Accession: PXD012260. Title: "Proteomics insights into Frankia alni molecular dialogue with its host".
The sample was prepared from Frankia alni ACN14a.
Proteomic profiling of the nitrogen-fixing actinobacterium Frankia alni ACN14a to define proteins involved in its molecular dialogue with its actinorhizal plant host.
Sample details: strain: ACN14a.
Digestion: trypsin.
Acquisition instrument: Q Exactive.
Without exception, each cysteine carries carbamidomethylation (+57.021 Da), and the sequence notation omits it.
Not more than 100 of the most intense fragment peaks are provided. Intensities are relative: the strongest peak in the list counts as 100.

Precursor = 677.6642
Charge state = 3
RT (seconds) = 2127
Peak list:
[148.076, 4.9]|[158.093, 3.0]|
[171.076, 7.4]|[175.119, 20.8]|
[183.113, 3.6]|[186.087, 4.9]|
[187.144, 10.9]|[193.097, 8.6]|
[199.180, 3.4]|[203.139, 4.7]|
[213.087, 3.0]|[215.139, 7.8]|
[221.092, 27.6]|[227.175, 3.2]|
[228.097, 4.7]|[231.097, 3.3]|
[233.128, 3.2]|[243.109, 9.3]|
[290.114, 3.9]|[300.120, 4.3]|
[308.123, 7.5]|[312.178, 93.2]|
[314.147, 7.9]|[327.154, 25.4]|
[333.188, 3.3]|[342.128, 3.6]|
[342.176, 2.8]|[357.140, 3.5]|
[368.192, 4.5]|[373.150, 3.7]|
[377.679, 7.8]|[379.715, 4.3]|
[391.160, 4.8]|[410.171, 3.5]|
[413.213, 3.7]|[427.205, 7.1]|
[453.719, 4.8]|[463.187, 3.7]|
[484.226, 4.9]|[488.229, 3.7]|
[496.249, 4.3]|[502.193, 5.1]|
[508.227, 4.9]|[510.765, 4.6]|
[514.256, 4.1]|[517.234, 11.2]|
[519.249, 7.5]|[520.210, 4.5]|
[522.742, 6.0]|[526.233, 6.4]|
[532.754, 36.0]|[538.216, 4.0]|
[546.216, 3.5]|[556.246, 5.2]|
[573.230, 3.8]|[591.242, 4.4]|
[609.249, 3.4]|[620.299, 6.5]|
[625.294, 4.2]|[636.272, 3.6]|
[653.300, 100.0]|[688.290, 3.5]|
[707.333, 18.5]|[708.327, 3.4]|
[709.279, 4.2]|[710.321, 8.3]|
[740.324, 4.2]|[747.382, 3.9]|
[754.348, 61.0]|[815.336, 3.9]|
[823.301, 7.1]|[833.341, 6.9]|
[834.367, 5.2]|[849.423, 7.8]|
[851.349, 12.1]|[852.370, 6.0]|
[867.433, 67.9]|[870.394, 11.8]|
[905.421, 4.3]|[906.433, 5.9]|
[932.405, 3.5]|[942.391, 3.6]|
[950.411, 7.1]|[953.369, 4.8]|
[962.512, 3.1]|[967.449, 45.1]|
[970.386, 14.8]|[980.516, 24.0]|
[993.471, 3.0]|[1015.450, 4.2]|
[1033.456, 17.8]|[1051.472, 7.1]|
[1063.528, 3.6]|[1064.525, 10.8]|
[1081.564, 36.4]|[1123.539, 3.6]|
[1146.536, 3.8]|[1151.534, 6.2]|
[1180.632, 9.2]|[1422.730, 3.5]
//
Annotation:
* 158.093 = y1-NH3
* 175.119 = y1
* 186.087 = internal GQ
* 187.144 = internal TI-CO
* 193.097 = a2
* 199.180 = internal IL-CO
* 213.087 = internal TE-H2O
* 215.139 = internal TI
* 221.092 = b2
* 227.175 = internal IL
* 231.097 = internal TE
* 243.109 = internal GGQ
* 290.114 = b3-H2O
* 308.123 = b3
* 312.178 = y2
* 314.147 = internal AGGQ
* 327.154 = y5²⁺
* 342.128 = internal PED
* 342.176 = internal GGQV
* 377.679 = y6²⁺
* 391.160 = b4-H2O
* 427.205 = y3
* 538.216 = b5
* 556.246 = y4
* 591.242 = b6-H2O
* 609.249 = b6
* 636.272 = y5-NH3
* 653.300 = y5
* 747.382 = y14²⁺
* 754.348 = y6
* 833.341 = b9-H2O
* 849.423 = y7-H2O
* 851.349 = b9
* 867.433 = y7
* 932.405 = b10-H2O
* 962.512 = y8-H2O
* 980.516 = y8
* 1033.456 = b11-H2O
* 1051.472 = b11
* 1081.564 = y9
* 1146.536 = b12-H2O
* 1180.632 = y10
* 1422.730 = y13
Candidate: YGSTEAGGQVTILTPEDHR
Confidence: secure, 99%
Modified residues: none
Formula: C86H135N25O32
Theoretical neutral mass: 2029.9705 Da
Mass error: +0.1 ppm
Cleavages seen: 14 of 18
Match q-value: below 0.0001
From protein: Acyl-CoA synthetase (Long-chain-fatty-acid--CoA ligase) (FRAAL3400, Q0RKB4)
Location: 305-323
Order not shown by the fragments: Y1-G2, T4-E5, G7-Q9
Probable co-eluting peptide: YMHNYNFPPYSTGETGR (3+, m/z 678.63): y3 333.188, y5 519.249, b4 546.216, y6 620.299, y7 707.333, b5 709.279, y8 870.394, y9 967.449, b7 970.386